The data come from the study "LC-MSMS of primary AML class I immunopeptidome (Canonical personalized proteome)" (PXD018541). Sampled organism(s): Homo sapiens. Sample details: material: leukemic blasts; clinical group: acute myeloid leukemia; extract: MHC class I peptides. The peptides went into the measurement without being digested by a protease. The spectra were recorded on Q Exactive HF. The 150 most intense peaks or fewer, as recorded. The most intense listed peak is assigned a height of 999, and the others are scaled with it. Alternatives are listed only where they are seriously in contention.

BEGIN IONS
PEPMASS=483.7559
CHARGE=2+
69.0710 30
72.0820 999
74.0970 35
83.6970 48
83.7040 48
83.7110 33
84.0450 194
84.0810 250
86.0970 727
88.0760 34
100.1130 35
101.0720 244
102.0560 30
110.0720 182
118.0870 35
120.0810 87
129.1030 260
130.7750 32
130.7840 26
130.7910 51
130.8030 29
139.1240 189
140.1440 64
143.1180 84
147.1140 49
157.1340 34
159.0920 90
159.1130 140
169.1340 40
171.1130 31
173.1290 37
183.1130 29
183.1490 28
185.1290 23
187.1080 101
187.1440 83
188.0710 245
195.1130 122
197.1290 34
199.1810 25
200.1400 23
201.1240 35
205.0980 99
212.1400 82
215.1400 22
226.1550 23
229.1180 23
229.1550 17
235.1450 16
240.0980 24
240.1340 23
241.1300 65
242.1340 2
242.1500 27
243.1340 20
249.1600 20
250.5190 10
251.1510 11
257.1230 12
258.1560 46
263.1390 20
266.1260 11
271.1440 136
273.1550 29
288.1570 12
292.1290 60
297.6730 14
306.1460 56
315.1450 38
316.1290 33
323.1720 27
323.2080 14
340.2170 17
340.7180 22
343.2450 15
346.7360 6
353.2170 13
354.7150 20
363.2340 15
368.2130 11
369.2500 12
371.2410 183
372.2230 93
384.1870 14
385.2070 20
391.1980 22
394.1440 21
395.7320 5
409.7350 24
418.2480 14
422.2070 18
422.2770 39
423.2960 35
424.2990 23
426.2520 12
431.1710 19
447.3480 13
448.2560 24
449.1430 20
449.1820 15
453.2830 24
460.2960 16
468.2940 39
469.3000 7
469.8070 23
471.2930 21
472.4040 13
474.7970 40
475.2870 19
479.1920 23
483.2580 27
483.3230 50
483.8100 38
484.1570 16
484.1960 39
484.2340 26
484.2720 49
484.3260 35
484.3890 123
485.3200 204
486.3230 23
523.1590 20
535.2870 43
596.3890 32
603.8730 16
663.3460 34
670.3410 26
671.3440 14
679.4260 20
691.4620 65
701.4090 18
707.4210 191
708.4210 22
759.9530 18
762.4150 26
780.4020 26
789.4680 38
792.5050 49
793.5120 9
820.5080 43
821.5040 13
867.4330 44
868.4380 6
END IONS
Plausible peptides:
1. VSGKVYQW - 95%
Molecular formula: C46H67N11O12; Explained intensity: 31%; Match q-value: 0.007; Observed mass: 965.497 Da
Fragment matches:
72.0820  imm(V)
84.0810  imm(K-NH3)
101.0720  imm(Q)
84.0450  imm(Q-NH3)
159.1130  a_2
187.1080  b_2
205.0980  y_1
372.2230  b_4
159.0920  imm(W)
867.4330  y_7
315.1450  y_2-H2O
316.1290  y_2-NH3
273.1550  int SGK
780.4020  y_6
762.4150  b_7
448.2560  int GKVY
453.2830  b_5-H2O
479.1920  y_3-NH3
391.1980  int VYQ
471.2930  b_5
868.4380  y_7 13C